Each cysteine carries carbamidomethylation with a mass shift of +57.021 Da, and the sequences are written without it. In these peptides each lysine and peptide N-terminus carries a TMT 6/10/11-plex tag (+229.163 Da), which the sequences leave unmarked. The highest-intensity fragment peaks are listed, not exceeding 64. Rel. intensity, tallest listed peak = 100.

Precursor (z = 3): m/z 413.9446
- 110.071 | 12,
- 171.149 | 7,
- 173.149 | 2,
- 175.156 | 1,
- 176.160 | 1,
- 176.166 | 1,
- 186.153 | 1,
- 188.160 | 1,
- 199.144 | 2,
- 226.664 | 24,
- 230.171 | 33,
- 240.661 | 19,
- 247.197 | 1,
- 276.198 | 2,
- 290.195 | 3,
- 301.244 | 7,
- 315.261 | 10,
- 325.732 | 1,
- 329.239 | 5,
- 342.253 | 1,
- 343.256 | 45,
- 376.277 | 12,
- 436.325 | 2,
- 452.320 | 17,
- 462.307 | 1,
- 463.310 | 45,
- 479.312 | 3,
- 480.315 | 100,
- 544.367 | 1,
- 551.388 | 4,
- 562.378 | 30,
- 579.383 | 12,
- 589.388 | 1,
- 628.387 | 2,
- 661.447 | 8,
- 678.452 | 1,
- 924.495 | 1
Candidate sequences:
  LHVVVSK (confidence 0.99)
Modifications: only the fixed ones
Chemical formula: C52[13C]8H104N12[15N]2O13
Precursor error: +0.3 ppm
Backbone bonds with an ion: 6 of 6
From protein: Collagen alpha-1(XIV) chain (Col14a1, Q80X19)
Taxon: Mus musculus
Measured neutral mass: 1238.812 Da
Order not shown by the fragments: none
Identified fragments: y1 (376.277), y2 (463.310), y3 (562.378), y4 (661.447), b1 (343.256), b2 (480.315), b2^2+ (240.661), b3 (579.383), b3^2+ (290.195), b4 (678.452), y3-H2O (544.367), b2-H2O (462.307), a1 (315.261), a2 (452.320), a3 (551.388), internal VV-CO (171.149), internal VV (199.144), Imm-H (110.071), cleaved tag (230.171)

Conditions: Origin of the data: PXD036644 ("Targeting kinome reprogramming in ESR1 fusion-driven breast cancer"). The study's record names Homo sapiens and Mus musculus. The proteins were cleaved with trypsin. Setup: LTQ Orbitrap, HCD.